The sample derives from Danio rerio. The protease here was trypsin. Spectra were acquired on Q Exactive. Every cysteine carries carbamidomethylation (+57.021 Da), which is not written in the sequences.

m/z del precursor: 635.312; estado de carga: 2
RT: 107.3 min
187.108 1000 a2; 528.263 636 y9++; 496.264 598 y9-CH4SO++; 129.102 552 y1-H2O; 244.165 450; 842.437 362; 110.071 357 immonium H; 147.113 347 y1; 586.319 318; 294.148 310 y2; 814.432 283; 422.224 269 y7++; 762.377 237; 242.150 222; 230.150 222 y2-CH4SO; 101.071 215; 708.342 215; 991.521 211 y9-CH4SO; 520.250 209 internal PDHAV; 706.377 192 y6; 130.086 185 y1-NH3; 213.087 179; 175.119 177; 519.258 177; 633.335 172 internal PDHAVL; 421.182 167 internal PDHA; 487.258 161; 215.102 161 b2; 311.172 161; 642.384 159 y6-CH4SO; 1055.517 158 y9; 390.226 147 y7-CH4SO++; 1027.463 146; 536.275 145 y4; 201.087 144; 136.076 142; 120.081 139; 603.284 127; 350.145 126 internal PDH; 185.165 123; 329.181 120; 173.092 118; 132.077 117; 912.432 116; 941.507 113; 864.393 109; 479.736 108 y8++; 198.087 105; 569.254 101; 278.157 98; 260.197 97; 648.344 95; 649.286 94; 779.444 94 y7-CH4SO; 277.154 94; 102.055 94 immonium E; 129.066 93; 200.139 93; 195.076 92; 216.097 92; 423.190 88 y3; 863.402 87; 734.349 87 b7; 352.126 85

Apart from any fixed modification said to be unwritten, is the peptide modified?
Yes. Mods: oxidation on M10.

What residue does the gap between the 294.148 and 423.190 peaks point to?
The match is glutamate (E): gap 129.042, residue mass 129.043.

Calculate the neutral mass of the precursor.
By the relation M = (m/z − 1.00728) × 2, M is 1268.609 Da.

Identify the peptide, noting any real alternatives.
DVPDHAVLEM(ox)K
Probability: 99%